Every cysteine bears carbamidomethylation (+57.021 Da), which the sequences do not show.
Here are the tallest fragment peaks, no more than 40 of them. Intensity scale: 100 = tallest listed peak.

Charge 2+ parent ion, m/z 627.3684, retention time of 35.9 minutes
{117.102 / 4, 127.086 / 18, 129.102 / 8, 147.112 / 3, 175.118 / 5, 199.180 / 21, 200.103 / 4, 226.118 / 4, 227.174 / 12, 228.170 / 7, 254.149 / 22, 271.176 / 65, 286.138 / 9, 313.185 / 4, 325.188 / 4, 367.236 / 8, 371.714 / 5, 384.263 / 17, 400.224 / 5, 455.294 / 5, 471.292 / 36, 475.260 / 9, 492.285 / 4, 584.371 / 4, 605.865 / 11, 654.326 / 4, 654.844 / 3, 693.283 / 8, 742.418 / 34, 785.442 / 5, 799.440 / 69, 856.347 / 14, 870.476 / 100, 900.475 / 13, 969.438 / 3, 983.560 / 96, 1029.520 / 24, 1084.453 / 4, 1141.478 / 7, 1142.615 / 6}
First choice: VK[Carbamyl]IAGPGLGSGVR
Probability correct: 85%
PTMs: carbamylation on K2; Precursor mass error: -2.3 ppm; Cleavages seen: 6 of 12; From protein: Filamin-B (FLNB, O75369); Protein positions: 1424-1436; Species: Homo sapiens; Measured neutral mass: 1252.722 Da; Stretches of unproven order: V1-K2, P6-L8, G9-V12
Annotation:
175.118  y1
226.118  int. AGP
254.149  b2-NH3
271.176  b2
325.188  b7-NH3++
367.236  b3-NH3
371.714  y8++
384.263  b3
400.224  y9++
455.294  b4
475.260  y5
492.285  y11++
742.418  y8
799.440  y9
870.476  y10
983.560  y11

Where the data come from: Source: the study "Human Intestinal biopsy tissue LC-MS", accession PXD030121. Sampled organism(s): Homo sapiens. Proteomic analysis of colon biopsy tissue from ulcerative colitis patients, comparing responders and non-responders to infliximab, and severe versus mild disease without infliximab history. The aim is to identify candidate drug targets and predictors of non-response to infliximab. Conditions of this sample: material: colon biopsy tissue; clinical group: severe ulcerative colitis; treatment: none (no infliximab history). The peptides result from digestion with trypsin. Mass spectrometer Orbitrap Exploris 480, fragmentation HCD.